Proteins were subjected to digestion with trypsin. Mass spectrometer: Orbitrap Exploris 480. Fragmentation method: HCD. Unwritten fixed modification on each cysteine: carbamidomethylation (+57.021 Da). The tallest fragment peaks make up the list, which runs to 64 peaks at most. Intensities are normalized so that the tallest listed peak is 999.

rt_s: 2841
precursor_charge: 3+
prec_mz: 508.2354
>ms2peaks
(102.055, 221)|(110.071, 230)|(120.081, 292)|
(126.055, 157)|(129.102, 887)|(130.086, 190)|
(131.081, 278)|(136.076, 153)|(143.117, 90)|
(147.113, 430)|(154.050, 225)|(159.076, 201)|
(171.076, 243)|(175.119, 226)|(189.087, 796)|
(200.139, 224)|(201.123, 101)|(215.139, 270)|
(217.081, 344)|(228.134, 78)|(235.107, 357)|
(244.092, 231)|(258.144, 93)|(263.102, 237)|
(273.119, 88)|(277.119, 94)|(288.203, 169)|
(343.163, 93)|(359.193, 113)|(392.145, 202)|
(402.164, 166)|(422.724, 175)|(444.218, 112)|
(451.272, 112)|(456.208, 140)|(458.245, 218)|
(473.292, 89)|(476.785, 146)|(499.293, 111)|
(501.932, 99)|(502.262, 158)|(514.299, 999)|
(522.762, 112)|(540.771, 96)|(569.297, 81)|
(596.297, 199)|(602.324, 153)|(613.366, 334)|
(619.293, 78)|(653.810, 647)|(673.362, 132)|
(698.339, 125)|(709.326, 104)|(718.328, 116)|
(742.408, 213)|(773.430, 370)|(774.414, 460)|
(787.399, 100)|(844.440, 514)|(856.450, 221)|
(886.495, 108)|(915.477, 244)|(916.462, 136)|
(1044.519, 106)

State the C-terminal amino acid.
Lysine (K)

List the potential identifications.
SEDFEAPKDDLEK
Confidence in the match: firm

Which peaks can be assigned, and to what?
147.113 is y1 | 619.293 is y5 | 844.440 is y7 | 422.724 is y7 2+ | 915.477 is y8 | 458.245 is y8 2+ | 1044.519 is y9 | 522.762 is y9 2+ | 596.297 is y10 2+ | 653.810 is y11 2+ | 718.328 is y12 2+ | 217.081 is b2 | 129.102 is y1-H2O | 130.086 is y1-NH3 | 258.144 is y2-H2O | 709.326 is y12-H2O 2+ | 189.087 is a2 | 392.145 is internal-EDF | 456.208 is internal-PKDD | 698.339 is internal-PKDDLE | 102.055 is imm(E) | 120.081 is imm(F)
Probably co-isolated: SANEVPELR (2+, m/z 507.76): 159.076 is b2 | 175.119 is y1 | 273.119 is b3 | 288.203 is y2 | 402.164 is b4 | 514.299 is y4 | 613.366 is y5 | 742.408 is y6 | 856.450 is y7